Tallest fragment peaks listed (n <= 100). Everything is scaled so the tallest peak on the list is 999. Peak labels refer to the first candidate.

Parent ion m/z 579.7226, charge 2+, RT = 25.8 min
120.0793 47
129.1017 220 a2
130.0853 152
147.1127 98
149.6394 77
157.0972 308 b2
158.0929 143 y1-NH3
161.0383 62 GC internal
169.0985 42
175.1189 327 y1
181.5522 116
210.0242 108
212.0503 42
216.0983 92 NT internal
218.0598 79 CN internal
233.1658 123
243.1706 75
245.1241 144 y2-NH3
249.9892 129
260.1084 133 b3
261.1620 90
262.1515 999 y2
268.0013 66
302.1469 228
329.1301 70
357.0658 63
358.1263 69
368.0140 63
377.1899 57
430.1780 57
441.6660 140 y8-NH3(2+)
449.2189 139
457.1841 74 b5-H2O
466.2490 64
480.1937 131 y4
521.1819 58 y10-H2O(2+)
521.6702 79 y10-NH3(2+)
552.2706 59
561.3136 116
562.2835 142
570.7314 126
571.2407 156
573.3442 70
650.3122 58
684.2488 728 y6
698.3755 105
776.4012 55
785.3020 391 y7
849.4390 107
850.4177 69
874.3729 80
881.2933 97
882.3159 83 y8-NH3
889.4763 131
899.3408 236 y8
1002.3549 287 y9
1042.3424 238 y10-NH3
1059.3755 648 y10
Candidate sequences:
1. VGCNTCTCDSR [almost certain, 99%]
Chemical formula: C41H71N15O18S3; Monoisotopic mass: 1157.4264 Da; Error: +3.7 ppm; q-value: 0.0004; Source protein: Mucin-5AC (MUC5AC, P98088); Location: 880-890; Organism: Homo sapiens; Measured neutral mass: 1157.431 Da; Residues the ladder does not order: C6-T7, C8-D9

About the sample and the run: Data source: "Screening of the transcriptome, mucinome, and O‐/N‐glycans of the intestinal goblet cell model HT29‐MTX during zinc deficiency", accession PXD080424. Derived from Homo sapiens. The peptides come from proteins digested with trypsin. Precursors were fragmented using HCD; instrument: Orbitrap Eclipse.